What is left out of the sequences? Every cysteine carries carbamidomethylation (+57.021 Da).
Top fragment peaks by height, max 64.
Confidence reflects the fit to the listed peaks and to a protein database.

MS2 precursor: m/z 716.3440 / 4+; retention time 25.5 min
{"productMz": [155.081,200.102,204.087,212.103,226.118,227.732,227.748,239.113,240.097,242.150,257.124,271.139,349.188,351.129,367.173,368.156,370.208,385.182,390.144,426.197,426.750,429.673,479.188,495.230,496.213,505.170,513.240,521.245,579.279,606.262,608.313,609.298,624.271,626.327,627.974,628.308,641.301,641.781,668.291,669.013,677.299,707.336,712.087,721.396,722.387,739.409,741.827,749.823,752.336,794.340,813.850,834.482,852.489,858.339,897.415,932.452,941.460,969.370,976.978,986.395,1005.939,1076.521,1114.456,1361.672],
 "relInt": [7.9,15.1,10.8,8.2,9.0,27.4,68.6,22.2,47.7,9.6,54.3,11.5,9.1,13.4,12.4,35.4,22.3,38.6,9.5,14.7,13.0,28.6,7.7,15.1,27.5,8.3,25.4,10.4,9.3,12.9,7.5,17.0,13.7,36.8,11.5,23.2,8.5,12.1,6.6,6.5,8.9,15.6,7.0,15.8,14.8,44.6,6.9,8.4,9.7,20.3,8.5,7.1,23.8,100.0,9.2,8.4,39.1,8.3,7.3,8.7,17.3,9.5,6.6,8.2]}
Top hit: QQQQLLIQQQQQQQQQPQQN(+0.98)HM(+15.99)S [90%]
Molecular formula: C116H188N40O43S | Calculated monoisotopic mass: 2861.3475 Da | Precursor mass error: -0.2 ppm | Bond coverage: 13 of 22 | Observed mass: 2861.347 Da | Order not fixed by the main ion series: P17-Q19, H21-S23
Peak annotations:
int(QP) 226.118
b2-H2O+ 239.113
b2-NH3+ 240.097
int(QL) 242.150
b2+ 257.124
b3-H2O+ 367.173
b3-NH3+ 368.156
int(QQL) 370.208
b3+ 385.182
y3+ 390.144
y7++ 429.673
b4-H2O+ 495.230
b4-NH3+ 496.213
y4+ 505.170
b4+ 513.240
int(PQQN(+0.98)H) 606.262
b5-H2O+ 608.313
b5-NH3+ 609.298
b5+ 626.327
precursor-NH3++++ 712.087
b6-H2O+ 721.396
b6-NH3+ 722.387
b6+ 739.409
y12++ 749.823
y7-CH4SO+ 794.340
y13++ 813.850
b7-H2O+ 834.482
b7+ 852.489
y7+ 858.339
y8-NH3+ 969.370
y8+ 986.395
y16++ 1005.939
y9+ 1114.456

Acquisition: Protein cleavage by trypsin. The experiment used HCD for fragmentation.